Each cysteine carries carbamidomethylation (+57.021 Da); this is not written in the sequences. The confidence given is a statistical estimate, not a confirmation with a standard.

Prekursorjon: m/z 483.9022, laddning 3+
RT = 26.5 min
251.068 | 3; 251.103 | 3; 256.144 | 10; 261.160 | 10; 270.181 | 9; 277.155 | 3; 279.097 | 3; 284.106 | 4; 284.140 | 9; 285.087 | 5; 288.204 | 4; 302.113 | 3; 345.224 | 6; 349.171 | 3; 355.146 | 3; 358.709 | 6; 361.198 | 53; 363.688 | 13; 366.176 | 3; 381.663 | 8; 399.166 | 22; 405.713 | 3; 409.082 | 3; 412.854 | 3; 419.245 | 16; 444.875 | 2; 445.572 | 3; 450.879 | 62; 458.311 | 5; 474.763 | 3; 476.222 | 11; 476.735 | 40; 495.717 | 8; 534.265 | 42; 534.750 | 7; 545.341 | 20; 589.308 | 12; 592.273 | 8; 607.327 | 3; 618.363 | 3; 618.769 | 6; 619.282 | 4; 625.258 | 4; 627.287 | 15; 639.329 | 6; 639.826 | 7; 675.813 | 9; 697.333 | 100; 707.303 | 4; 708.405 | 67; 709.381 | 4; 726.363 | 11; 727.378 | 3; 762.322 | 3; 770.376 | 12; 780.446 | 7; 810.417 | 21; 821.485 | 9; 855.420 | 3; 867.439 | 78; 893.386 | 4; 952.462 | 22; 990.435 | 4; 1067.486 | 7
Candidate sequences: {"VPWDPEHIDWR": "99%"}
Calculated monoisotopic mass: 1448.6837 Da
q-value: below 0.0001
Labelled peaks: 361.198 is y2 | 363.688 is y5^2 | 366.176 is int HID | 399.166 is int PWD | 450.879 is y10^3 | 476.222 is y3 | 476.735 is y7^2 | 589.308 is y4 | 592.273 is int PEHID | 618.769 is y9-NH3^2 | 625.258 is int PWDPE | 627.287 is y9^2 | 675.813 is y10^2 | 726.363 is y5 | 762.322 is int PWDPEH | 952.462 is y7 | 1067.486 is y8
Another precursor seems to contribute: VGIYDMLR (2+), giving 270.181 is b3 | 288.204 is y2 | 419.245 is y3 | 534.265 is y4 | 697.333 is y5 | 810.417 is y6 | 867.439 is y7

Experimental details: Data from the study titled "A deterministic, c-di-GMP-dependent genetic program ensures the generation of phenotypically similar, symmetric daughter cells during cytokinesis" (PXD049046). The biological material was derived from Myxococcus xanthus. Recorded for this sample: material: cells; treatment: biotin 100 µM and cephalexin 35 µg/ml; time: 4 h; medium: 1% CTT liquid medium; extract: streptavidin enrichment of biotinylated proteins, on-bead tryptic digest. Digest: trypsin. Note that the data were acquired on Orbitrap Exploris 480 with HCD fragmentation.